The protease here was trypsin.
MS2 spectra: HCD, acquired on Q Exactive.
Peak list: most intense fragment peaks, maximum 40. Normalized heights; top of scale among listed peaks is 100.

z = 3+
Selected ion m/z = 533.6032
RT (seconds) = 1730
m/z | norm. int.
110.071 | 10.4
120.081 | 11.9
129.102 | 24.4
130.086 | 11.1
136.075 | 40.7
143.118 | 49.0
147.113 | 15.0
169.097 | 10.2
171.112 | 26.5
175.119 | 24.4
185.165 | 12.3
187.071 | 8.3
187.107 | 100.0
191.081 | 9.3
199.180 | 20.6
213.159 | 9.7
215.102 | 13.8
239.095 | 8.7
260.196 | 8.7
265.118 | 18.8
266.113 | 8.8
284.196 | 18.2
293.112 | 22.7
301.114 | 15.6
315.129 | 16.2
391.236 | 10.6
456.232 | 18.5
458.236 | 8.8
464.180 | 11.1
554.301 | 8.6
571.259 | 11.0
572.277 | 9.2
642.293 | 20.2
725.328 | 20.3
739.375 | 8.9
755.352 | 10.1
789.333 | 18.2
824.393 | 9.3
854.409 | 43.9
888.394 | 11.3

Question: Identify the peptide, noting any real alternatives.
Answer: GILLGEQVM[Oxidation]ADGSHR [99%]

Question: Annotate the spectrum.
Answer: 175.119 is y1; 456.232 is y4; 571.259 is y5; 642.293 is y6; 789.333 is y7; 888.394 is y8; 171.112 is b2; 284.196 is b3; 725.328 is y7-CH4SO; 143.118 is a2; 315.129 is internal GEQ; 110.071 is immonium H

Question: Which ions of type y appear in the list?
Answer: y1, y4, y5, y6, y7 and y8.

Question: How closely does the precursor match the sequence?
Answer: Calc. m/z 533.6034, error -0.3 ppm.

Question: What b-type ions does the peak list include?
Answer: b2 and b3.

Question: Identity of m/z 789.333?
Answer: Peak m/z 789.333 -> y7: the last 7 residues (MADGSHR), charge 1+.